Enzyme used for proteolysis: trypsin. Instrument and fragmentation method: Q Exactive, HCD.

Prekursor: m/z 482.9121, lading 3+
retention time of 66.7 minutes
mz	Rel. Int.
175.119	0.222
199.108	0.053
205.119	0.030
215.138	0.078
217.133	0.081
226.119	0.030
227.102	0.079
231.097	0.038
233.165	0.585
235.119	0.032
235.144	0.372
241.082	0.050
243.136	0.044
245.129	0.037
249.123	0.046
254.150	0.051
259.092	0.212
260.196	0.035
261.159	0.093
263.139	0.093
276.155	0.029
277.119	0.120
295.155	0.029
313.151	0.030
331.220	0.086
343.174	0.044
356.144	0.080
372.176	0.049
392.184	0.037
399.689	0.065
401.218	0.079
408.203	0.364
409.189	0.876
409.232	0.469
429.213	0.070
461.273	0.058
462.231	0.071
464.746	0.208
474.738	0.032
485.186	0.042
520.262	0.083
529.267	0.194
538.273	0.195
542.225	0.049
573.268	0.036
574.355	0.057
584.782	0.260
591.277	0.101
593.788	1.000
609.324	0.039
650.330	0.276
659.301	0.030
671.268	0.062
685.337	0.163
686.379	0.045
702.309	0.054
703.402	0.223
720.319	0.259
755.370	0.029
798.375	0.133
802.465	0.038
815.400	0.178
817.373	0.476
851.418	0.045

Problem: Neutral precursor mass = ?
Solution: 1445.714 Da, from (m/z − 1.00728) × 3.

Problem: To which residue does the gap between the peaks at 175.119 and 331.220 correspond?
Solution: Gap: 156.101 | Match: arginine (R) | Residue mass: 156.101

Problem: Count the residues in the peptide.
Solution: The peptide is 11 residues long.

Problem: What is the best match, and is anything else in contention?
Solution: FIEEIPEEERR
Est. probability: 99%

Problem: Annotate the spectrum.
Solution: 175.12 [y1]; 199.11 [internal PE-CO]; 215.14 [internal IE-CO]; 227.10 [internal PE]; 231.10 [internal EE-CO]; 233.17 [a2]; 241.08 [internal EE-H2O]; 243.14 [internal IE]; 259.09 [internal EE]; 261.16 [b2]; 295.16 [y4++]; 331.22 [y2]; 356.14 [internal PEE]; 372.18 [internal IEE]; 399.69 [y6-NH3++]; 408.20 [y6++]; 464.75 [y7++]; 485.19 [internal PEEE]; 520.26 [y8-H2O++]; 529.27 [y8++]; 584.78 [y9-H2O++]; 593.79 [y9++]; 650.33 [y10++]; 798.38 [y6-NH3]; 815.40 [y6]
Likely co-fragmented peptide: YVELSNKI (2+, m/z 483.27): 260.20 [y2]; 263.14 [b2]; 392.18 [b3]; 461.27 [y4]; 574.36 [y5]; 703.40 [y6]; 802.47 [y7]